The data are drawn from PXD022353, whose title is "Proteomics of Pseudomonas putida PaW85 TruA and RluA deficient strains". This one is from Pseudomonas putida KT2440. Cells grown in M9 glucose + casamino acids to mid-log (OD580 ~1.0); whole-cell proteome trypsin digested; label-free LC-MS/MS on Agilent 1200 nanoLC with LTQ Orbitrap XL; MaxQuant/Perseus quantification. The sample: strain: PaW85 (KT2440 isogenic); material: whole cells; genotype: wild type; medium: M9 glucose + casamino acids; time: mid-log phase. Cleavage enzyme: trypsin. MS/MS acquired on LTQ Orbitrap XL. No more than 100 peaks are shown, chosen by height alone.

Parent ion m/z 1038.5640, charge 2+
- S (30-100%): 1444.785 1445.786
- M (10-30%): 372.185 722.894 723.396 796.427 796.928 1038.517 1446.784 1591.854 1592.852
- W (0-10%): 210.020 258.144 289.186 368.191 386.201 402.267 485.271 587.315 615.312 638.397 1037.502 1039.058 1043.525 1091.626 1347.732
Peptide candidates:
* LNSAVFPGAQGGPLEHVIAAK, 0.90
Mods: none; Chemical formula: C94H150N26O27; Theoretical neutral mass: 2075.1164 Da; Mass error: -1.4 ppm; Backbone bonds with an ion: 8 of 20; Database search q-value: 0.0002; Species: Pseudomonas putida; Measured neutral mass: 2075.113 Da; Residues whose order the peaks leave open: L1-A4, G8-Q10, G11-E15, H16-V17, A19-K21
Fragment matches:
  1444.785 y15
  1445.786 y15 M+1
  722.894 y15^2
  1591.854 y16
  796.427 y16^2
  1592.852 y16 M+1
  723.396 y15^2 M+1
  796.928 y16^2 M+1
  1446.784 y15 M+2
  372.185 internal NSAV
  1091.626 y11
  368.191 b4-H2O
  485.271 b5
  386.201 b4
  1347.732 y14
  289.186 y3
  638.397 y6
  402.267 y4
  615.312 b6-NH3
  258.144 internal SAV